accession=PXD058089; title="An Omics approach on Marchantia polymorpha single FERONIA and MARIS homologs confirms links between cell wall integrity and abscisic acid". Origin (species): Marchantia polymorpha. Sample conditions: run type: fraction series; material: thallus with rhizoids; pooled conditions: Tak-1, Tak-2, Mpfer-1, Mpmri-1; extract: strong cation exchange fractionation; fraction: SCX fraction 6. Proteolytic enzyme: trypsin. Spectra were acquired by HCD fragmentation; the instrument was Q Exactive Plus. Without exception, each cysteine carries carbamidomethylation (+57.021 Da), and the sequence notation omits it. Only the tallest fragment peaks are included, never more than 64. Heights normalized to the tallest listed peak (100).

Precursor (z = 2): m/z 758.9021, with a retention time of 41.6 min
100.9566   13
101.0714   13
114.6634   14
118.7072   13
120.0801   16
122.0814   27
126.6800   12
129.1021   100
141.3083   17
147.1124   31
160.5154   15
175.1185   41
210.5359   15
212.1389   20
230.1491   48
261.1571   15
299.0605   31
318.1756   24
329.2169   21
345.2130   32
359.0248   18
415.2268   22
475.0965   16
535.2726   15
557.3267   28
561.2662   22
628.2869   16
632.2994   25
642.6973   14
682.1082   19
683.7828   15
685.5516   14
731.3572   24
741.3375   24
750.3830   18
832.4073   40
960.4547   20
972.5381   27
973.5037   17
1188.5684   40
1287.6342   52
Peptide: TKVDLQTVAAGDGNK - confident, 99%
Mods: none
Molecular formula: C63H109N19O24
Monoisotopic mass: 1515.7893 Da
Precursor mass error: +0.2 ppm
Cleavages seen: 10 of 14
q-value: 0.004
Taxon: Marchantia polymorpha
Peptide ends: one end was not made by the enzyme
Residues whose order the peaks leave open: T1-K2, D4-L5, A10-D12
Explained peaks: 101.0714 is imm Q, 129.1021 is y1-H2O, 147.1124 is y1, 212.1389 is b2-H2O, 230.1491 is b2, 261.1571 is y2, 318.1756 is y3, 329.2169 is b3, 557.3267 is b5, 561.2662 is y6, 632.2994 is y7, 731.3572 is y8, 750.3830 is precursor-NH3^2, 832.4073 is y9, 1188.5684 is y12, 1287.6342 is y13